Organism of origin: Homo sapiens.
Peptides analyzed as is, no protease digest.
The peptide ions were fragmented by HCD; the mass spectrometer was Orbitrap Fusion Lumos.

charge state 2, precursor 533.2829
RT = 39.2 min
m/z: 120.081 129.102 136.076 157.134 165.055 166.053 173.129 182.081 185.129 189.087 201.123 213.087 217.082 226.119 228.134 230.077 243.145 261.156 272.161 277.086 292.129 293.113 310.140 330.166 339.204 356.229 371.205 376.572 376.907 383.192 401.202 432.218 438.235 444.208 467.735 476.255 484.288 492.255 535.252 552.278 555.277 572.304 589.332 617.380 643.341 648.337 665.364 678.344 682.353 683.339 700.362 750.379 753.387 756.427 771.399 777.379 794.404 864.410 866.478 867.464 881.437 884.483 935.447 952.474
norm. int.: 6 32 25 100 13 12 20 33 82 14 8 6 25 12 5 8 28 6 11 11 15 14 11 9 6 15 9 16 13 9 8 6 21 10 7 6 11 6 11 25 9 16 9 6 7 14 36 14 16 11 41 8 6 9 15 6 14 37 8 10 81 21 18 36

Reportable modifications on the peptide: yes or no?
The answer is no.

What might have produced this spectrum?
LASELNKQY, 0.99

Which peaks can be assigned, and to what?
y1 182.08 | y2 310.14 | y3 438.24 | y4 552.28 | y5 665.36 | y6 794.40 | y7 881.44 | y8 952.47 | b2 185.13 | b3 272.16 | b4 401.20 | b7 756.43 | b8 884.48 | y2-H2O 292.13 | y2-NH3 293.11 | y4-NH3 535.25 | y5-NH3 648.34 | y6-NH3 777.38 | y7-NH3 864.41 | y7-H2O^2 432.22 | y8-NH3 935.45 | y8-H2O^2 467.74 | b4-H2O 383.19 | b8-H2O 866.48 | b8-NH3 867.46 | a2 157.13 | SE-CO internal 189.09 | SE internal 217.08 | LN internal 228.13 | NK internal 243.15 | SEL internal 330.17 | LNK internal 356.23 | NKQ internal 371.21 | SELN internal 444.21 | LNKQ internal 484.29 | imm. Y 136.08

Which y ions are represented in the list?
y1, y2, y3, y4, y5, y6, y7 and y8.

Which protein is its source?
Chromodomain-helicase-DNA-binding protein 2 (CHD2, O14647), residues 369 to 377.

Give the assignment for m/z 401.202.
The ion at m/z 401.202 is b4, corresponding to the first 4 residues (LASE), charge 1+.